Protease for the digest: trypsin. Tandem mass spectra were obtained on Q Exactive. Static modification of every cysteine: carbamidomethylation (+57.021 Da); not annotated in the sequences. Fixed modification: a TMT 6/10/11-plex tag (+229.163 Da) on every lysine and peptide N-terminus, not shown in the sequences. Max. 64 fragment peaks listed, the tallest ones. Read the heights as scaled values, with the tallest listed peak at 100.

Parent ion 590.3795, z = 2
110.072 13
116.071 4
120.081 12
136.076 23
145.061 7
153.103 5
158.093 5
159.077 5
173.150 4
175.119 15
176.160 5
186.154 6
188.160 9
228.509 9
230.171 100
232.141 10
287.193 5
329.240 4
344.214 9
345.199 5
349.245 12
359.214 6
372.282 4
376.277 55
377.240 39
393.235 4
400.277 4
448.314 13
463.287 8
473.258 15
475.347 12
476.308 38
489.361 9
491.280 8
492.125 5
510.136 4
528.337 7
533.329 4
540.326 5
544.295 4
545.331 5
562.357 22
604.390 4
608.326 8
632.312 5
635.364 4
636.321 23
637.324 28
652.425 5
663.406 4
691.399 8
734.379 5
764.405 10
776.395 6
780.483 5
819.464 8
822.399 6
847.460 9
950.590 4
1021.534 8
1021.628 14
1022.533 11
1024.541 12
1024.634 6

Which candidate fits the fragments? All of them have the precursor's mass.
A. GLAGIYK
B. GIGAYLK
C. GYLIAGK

The peptide is GIGAYLK (B). Count of matched b and y ions: 6 for A, 8 for B and 2 for C.

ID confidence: strong, 95%
Explained peaks: whole tag = 230.171, y1+ = 376.277, Imm-Y = 136.076, y2+ = 489.361, b5+ = 691.399, b4+ = 528.337, y5+ = 780.483, b1+ = 287.193, y3+ = 652.425, b2+ = 400.277, a2+ = 372.282, a5+ = 663.406